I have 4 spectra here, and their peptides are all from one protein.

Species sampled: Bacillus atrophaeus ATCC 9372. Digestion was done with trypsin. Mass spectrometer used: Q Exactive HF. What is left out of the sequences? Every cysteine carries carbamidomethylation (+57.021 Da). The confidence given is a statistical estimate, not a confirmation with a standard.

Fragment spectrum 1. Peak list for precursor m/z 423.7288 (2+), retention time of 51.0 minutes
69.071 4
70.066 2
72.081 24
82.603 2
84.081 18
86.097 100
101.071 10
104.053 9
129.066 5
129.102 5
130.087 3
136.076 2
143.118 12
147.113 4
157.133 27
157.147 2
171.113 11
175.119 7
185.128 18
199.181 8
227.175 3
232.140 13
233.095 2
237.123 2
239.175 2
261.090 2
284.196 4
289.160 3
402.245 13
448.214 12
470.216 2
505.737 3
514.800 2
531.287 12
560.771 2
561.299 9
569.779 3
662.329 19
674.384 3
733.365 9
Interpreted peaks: y1 175.119; y2 289.160; y3 402.245; y4 531.287; y5 662.329; y6 733.365; b2 185.128; a2 157.133; int(ME-CO) 233.095; int(ME) 261.090; Imm-L/I 86.097; Imm-M 104.053
Top candidate: IAMELNR (99%)

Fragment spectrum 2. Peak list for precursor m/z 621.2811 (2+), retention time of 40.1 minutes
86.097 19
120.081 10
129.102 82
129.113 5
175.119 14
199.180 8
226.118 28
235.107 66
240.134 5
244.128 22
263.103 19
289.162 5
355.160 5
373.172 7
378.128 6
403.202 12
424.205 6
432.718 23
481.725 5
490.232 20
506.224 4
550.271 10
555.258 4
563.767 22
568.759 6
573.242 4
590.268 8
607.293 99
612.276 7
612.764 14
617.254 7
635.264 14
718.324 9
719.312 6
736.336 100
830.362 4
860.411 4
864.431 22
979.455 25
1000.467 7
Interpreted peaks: y1 175.119; y2 289.162; y3 403.202; y4 550.271; y5 607.293; y6 736.336; y7 864.431; y7++ 432.718; y8 979.455; y8++ 490.232; y9++ 563.767; b2 263.103; b3 378.128; b4 506.224; b5 635.264; y5-NH3 590.268; y6-H2O 718.324; y6-NH3 719.312; y7-NH3++ 424.205; y9-NH3++ 555.258; b5-H2O 617.254; a2 235.107; p-H2O++ 612.276; p-NH3++ 612.764; int(DK) 244.128; int(DKE-H2O) 355.160; int(DKE) 373.172; Imm-F 120.081; Imm-R 129.113
Top candidate: DFDKEGFNNR (99%)

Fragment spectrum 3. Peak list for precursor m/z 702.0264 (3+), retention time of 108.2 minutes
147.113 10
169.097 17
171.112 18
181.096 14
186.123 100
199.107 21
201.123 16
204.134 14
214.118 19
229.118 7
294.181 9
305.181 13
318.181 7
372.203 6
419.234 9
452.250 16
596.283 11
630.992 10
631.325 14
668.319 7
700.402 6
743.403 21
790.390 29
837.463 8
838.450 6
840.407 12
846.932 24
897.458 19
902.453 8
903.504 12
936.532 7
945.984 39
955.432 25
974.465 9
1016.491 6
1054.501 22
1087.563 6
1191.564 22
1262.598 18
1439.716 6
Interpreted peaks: y1 147.113; y2 204.134; y3 305.181; y4 452.250; y6 668.319; y8 840.407; y9 955.432; y10 1054.501; y11 1191.564; y11++ 596.283; y12 1262.598; y15++ 790.390; y16++ 846.932; y17++ 897.458; y18++ 945.984; y18+++ 630.992; b2 214.118; a2 186.123; int(IG) 171.112; int(PT-H2O) 181.096; int(PT) 199.107; int(IGF) 318.181; y18+++ M+1 631.325
Top candidate: NVPTIGFLAHVDTATDFTGK (99%)

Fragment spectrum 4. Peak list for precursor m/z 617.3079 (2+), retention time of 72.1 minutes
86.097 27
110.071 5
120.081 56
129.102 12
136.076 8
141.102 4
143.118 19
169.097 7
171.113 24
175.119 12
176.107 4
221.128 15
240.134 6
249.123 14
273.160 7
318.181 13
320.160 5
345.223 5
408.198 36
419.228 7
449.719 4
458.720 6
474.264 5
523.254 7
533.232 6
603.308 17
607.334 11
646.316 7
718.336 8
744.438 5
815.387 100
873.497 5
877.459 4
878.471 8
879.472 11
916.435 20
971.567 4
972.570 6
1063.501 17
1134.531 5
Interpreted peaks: y1 175.119; y3 345.223; y4 474.264; y5 603.308; y6 718.336; y7 815.387; y7++ 408.198; y8 916.435; y8++ 458.720; y9 1063.501; y10 1134.531; b2 171.113; b3 318.181; b4 419.228; y8-H2O++ 449.719; y9-H2O++ 523.254; a2 143.118; int(FT-CO) 221.128; int(FT) 249.123; int(AFT) 320.160; Imm-L/I 86.097; Imm-F 120.081
Top candidate: VAFTPDEEIGR (99%)

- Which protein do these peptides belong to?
  Peptidase T (pepT, A0ABM5M2F4).

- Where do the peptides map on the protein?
  NVPTIGFLAHVDTATDFTGK (70-89), VAFTPDEEIGR (170-180), IAMELNR (240-246), DFDKEGFNNR (284-293).

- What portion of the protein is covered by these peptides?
  48 of 410 amino acid residues (12%).